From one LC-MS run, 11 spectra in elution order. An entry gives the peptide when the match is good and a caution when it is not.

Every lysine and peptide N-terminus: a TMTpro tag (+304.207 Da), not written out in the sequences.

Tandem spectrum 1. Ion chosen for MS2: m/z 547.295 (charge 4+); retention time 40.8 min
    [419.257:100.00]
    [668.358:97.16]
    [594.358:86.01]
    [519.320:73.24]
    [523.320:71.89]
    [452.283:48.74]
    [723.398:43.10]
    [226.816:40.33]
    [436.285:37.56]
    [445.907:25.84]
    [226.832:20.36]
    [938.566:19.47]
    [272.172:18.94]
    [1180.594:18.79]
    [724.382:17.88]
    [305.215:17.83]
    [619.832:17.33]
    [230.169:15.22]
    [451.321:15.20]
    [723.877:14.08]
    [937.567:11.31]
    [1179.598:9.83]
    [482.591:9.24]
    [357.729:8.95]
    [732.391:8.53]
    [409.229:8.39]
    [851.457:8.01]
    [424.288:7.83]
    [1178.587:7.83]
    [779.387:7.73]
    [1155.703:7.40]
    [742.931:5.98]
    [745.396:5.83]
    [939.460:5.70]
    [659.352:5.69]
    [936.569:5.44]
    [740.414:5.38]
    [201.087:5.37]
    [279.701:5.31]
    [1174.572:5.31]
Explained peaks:
272.172: y2
409.229: y3
619.832: y8++
668.358: y9++
445.907: y9+++
732.391: y10++
452.283: b1
523.320: b2
594.358: b3
723.398: b4
851.457: b5
1174.572: b8
659.352: y9-H2O++
723.877: y10-NH3++
424.288: a1
201.087: int AE
305.215: whole tag
724.382: y10-NH3++ isotope
Plausible peptides:
- FAAEQPEN[Ammonia-loss]GKNHPR, 45%
- FAAEQPENGKN[Ammonia-loss]HPR, 30%
- anything else, 25%
The fragments leave the site open.

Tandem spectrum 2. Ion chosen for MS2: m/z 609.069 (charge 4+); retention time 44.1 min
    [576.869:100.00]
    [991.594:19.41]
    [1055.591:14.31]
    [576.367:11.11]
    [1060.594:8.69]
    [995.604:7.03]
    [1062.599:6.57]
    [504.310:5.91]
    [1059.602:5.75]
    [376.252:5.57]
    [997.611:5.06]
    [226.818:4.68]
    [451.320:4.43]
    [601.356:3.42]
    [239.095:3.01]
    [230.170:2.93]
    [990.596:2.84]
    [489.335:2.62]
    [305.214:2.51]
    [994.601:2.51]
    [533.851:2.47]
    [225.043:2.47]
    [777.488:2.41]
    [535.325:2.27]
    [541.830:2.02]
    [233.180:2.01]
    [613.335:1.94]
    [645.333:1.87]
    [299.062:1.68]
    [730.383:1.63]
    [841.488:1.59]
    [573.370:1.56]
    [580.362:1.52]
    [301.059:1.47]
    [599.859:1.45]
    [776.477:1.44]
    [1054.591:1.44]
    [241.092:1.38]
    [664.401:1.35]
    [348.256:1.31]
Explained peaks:
451.320: y1
580.362: y2
645.333: y8++
376.252: b1
504.310: b3
613.335: y8-CH4SO++
348.256: a1
305.214: whole tag
Plausible peptides:
- AGAPFGPGANPM[Oxidation]HGRDQ[Deamidated]K, 70%
- anything else, 30%

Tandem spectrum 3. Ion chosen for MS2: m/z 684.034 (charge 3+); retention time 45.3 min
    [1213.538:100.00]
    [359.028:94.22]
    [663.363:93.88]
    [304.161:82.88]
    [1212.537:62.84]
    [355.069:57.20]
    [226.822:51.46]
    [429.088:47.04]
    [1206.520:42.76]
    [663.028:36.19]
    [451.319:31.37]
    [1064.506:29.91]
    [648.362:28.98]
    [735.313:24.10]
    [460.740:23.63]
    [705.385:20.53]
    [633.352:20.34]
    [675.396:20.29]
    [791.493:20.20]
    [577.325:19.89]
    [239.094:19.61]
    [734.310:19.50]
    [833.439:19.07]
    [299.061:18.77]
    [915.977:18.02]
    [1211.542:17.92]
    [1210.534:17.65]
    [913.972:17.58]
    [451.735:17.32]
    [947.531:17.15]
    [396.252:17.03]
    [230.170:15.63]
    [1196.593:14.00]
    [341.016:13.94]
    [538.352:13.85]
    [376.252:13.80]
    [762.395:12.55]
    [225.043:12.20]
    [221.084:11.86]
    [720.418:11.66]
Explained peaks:
451.319: y1
538.352: y2
577.325: b3
648.362: b4
705.385: b5
833.439: b6
Plausible peptides:
- SQGAGQTFEVMASK picked at isotope +1, 70%
- anything else, 30%

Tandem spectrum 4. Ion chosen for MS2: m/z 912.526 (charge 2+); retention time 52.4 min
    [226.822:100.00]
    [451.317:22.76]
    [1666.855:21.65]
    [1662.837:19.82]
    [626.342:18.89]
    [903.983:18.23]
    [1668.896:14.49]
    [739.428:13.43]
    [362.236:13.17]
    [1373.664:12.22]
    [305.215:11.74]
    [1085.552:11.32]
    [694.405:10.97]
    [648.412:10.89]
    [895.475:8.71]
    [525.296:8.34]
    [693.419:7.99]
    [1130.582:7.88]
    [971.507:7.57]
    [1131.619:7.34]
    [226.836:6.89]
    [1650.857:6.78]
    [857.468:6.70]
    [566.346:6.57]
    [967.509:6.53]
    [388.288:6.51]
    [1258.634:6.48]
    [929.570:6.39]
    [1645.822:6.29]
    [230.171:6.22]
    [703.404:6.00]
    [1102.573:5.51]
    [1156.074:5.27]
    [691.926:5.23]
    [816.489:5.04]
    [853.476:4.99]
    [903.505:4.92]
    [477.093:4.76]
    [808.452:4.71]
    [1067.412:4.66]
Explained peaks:
451.317: y1
693.419: y4
808.452: y5
895.475: y6
703.404: b4
816.489: b5
929.570: b6
1131.619: b8
903.505: parent-H2O++
305.215: whole tag
Plausible peptides:
- QNGVLISN[Deamidated]GQGK, 95%
PTMs: deamidation on N8
Elemental formula: C66[13C]14H136N18[15N]4O25
Explained intensity: 18%
Order not fixed by the main ion series: Q1-V4, G9-G11

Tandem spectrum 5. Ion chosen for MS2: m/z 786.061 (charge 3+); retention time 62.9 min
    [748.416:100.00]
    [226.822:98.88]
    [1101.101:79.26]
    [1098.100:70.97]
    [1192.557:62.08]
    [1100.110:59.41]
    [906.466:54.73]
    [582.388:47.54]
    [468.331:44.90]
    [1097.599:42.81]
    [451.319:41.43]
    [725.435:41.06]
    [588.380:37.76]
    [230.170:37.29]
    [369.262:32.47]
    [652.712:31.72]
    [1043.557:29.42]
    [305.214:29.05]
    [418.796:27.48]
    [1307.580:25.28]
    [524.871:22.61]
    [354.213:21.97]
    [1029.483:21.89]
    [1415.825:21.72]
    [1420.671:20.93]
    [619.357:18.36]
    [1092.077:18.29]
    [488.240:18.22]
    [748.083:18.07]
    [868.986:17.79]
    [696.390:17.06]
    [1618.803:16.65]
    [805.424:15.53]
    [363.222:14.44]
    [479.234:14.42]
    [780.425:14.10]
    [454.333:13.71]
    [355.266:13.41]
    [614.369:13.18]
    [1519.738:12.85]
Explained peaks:
451.319: y1
588.380: y2
725.435: y3
363.222: y3++
696.390: b3
1029.483: b6
305.214: whole tag
Plausible peptides:
- YLDSMDAWNTEHHK picked at isotope +1, 80%
- anything else, 20%

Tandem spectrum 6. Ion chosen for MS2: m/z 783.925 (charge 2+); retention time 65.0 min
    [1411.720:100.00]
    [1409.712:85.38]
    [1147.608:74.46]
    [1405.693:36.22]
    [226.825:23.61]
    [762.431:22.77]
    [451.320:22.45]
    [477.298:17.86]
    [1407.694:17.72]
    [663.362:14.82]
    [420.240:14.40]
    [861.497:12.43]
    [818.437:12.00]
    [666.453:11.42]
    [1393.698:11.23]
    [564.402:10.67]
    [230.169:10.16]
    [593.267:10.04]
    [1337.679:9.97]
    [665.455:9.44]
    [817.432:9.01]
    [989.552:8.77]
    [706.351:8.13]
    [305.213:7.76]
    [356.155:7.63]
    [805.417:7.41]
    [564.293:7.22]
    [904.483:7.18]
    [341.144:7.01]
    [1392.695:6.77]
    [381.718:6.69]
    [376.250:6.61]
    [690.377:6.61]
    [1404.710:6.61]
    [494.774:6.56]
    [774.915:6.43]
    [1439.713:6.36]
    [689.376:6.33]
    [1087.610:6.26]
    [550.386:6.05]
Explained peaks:
593.267: y5
706.351: y6
805.417: y7
904.483: y8
1147.608: y11
420.240: b1
564.293: b3
663.362: b4
762.431: b5
861.497: b6
356.155: y3-NH3
774.915: parent-H2O++
305.213: whole tag
Plausible peptides:
- DGSVVVLGYTD[Dehydrated]R, 50%
- DGSVVVLGYT[Dehydrated]DR, 35%
- anything else, 15%
The fragments leave the site open.

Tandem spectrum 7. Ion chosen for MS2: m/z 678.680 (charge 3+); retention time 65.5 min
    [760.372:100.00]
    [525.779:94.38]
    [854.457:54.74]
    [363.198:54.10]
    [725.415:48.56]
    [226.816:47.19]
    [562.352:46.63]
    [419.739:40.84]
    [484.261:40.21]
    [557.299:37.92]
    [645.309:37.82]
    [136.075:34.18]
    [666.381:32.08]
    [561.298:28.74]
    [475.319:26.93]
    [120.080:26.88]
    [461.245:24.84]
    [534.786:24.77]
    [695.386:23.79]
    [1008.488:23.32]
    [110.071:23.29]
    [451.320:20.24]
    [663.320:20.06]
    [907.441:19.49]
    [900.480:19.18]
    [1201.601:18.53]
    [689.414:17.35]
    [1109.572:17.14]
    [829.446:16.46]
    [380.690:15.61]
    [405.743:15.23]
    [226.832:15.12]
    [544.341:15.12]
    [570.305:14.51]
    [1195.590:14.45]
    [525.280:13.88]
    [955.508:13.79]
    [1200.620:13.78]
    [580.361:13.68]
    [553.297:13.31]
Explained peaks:
461.245: y5
663.320: y6
760.372: y7
380.690: y7++
907.441: y8
1008.488: y9
475.319: b2
562.352: b3
725.415: b4
854.457: b5
955.508: b6
645.309: y6-H2O
544.341: b3-H2O
1109.572: b8-H2O
120.080: Imm-F
136.075: Imm-Y
Plausible peptides:
- GISYETATFPW[Oxidation]AASGR, 75%
- anything else, 25%

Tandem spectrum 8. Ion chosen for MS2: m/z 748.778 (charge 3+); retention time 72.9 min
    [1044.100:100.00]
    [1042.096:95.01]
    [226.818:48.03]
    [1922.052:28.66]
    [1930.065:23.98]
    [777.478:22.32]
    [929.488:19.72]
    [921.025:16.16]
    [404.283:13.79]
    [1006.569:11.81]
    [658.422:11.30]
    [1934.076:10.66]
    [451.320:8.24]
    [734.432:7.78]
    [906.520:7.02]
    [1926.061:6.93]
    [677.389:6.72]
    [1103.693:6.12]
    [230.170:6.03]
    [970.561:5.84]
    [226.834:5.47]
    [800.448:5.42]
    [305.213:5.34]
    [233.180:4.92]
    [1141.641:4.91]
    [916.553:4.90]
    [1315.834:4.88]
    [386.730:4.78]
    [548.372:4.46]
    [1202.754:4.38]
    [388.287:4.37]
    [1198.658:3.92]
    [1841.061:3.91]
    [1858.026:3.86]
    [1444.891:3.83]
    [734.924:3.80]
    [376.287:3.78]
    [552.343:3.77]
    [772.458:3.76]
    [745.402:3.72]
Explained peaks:
451.320: y1
777.478: y4
1103.693: y7
552.343: y7++
1202.754: y8
1315.834: y9
658.422: y9++
1444.891: y10
1841.061: y14
921.025: y14++
404.283: b1
800.448: b5
929.488: b6
1141.641: b8
1198.658: b9
734.432: b11++
916.553: y5-NH3
376.287: a1
305.213: whole tag
Plausible peptides:
- VGD[Dehydrated]EIEIVGIRPTQK, 60%
- VGDE[Dehydrated]IEIVGIRPTQK, 25%
- anything else, 15%
The fragments leave the site open.

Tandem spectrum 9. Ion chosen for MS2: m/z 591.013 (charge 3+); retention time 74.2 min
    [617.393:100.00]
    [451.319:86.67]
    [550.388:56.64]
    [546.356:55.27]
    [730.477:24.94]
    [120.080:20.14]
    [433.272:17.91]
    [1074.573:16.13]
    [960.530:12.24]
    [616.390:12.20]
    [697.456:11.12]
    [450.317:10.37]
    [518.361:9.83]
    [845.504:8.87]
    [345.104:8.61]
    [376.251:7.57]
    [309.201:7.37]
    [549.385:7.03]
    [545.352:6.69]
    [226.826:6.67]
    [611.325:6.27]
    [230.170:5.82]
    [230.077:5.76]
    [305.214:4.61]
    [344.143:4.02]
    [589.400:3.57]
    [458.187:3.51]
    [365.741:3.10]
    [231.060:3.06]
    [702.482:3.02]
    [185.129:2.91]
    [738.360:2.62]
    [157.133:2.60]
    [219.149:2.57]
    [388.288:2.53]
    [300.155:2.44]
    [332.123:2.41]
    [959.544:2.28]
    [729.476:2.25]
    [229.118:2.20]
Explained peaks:
451.319: y1
550.388: y2
697.456: y3
376.251: b1
433.272: b2
546.356: b3
617.393: b4
730.477: b5
845.504: b6
960.530: b7
1074.573: b8
518.361: a3
589.400: a4
702.482: a5
157.133: int IA-CO
185.129: int IA
229.118: int LN[Deamidated]
230.077: int DN
231.060: int N[Deamidated]D
300.155: int ALN[Deamidated]
344.143: int LN[Deamidated]D
345.104: int N[Deamidated]DN
458.187: int LN[Deamidated]DN
120.080: Imm-F
305.214: whole tag
Plausible peptides:
- AGIALN[Deamidated]DNFVK, 98%
PTMs: deamidation on N6
Elemental formula: C68[13C]14H133N15[15N]4O23
Explained intensity: 86%
Order not fixed by the main ion series: none

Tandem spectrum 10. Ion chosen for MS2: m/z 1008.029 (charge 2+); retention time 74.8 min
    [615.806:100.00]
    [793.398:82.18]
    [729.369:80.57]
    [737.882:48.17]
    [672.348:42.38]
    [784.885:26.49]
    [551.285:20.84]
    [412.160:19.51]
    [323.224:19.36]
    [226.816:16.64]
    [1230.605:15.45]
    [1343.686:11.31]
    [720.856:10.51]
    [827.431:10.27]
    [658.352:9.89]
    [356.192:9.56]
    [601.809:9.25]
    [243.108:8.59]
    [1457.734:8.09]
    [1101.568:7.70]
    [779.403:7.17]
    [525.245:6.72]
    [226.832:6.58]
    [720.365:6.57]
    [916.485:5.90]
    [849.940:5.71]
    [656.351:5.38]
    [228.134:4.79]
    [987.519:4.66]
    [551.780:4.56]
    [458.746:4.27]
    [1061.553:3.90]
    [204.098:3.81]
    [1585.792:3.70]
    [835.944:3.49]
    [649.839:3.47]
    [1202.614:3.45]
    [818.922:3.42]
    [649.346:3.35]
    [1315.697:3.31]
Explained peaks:
204.098: y2
916.485: b5
987.519: b6
1101.568: b7
551.285: b7++
1230.605: b8
615.806: b8++
1343.686: b9
672.348: b9++
1457.734: b10
729.369: b10++
1585.792: b11
793.398: b11++
849.940: b12++
720.365: b10-H2O++
720.856: b10-NH3++
784.885: b11-NH3++
1202.614: a8
1315.697: a9
228.134: int IN
243.108: int NQ
356.192: int INQ
Plausible peptides:
- Q[Ammonia-loss]YHLSANEINQIINA, 70%
- anything else, 30%

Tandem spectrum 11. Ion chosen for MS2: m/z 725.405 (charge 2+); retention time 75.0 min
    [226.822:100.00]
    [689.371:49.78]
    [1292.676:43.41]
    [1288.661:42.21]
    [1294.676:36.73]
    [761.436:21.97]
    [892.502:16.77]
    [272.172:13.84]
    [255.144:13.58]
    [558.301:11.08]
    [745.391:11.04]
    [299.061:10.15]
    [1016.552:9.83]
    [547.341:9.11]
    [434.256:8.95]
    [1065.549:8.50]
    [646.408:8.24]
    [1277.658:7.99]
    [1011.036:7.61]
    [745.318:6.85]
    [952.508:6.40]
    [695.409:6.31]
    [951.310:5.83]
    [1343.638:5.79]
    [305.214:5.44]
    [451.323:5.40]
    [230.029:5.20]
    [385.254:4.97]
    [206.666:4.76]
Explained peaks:
272.172: y2
385.254: y3
689.371: y5
1016.552: y8
434.256: b1
547.341: b2
646.408: b3
761.436: b4
1065.549: b6
255.144: y2-NH3
558.301: y4-NH3
305.214: whole tag
Plausible peptides:
- EIVDNW[Trp->Kynurenin]LPR, 90%
PTMs: oxidation to kynurenine on W6
Elemental formula: C59[13C]7H105N15[15N]2O19
Explained intensity: 34%
Order not fixed by the main ion series: N5-W6, P8-R9

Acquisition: Enzyme: trypsin. Instrument | Orbitrap Fusion Lumos.